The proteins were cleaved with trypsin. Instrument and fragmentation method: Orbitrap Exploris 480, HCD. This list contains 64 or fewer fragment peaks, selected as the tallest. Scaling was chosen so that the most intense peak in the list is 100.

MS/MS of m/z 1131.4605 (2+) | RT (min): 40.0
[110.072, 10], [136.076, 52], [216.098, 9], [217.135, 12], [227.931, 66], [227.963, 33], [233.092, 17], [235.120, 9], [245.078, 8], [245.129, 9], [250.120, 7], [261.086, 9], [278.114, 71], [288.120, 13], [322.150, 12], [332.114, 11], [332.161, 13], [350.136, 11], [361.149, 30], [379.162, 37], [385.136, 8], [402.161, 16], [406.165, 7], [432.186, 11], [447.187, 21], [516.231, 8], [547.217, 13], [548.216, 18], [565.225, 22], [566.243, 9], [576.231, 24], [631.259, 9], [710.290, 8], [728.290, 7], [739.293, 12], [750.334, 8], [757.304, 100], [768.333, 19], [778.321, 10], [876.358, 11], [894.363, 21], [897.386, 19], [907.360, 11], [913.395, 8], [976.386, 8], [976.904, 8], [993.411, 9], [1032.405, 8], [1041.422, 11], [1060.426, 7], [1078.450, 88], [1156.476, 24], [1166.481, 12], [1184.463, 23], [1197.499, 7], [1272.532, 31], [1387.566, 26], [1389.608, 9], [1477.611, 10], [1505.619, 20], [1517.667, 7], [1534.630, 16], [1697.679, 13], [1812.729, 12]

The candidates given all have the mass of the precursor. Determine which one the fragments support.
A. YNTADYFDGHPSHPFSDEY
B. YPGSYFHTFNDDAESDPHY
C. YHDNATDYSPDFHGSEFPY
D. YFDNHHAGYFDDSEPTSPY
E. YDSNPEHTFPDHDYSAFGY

Answer A: YNTADYFDGHPSHPFSDEY.

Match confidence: 0.99
Fragment ions:
757.304: y6
1078.450: y9
278.114: b2
136.076: imm. Y
379.162: b3
1272.532: y11
361.149: b3-H2O
1387.566: y12
1156.476: a10
576.231: internal PFSDE
1184.463: b10
565.225: b5
447.187: internal PFSD
894.363: y7
1505.619: b13
402.161: internal NTAD
1534.630: y13
288.120: internal TAD
1697.679: y14
332.161: internal PFS
547.217: b5-H2O
1812.729: y15
739.293: y6-H2O
217.135: internal PF-CO
322.150: internal HPS
350.136: internal ADY
1041.422: y18-NH3 2+
876.358: y7-H2O
432.186: b4-H2O
1477.611: a13
110.072: imm. H
216.098: internal NT
245.129: internal PF
235.120: internal HP
261.086: b2-NH3
1032.405: b18-NH3 2+
710.290: b6-H2O
245.078: internal DE
976.386: b17 2+
1197.499: y10-H2O
250.120: a2
728.290: b6
1060.426: y9-H2O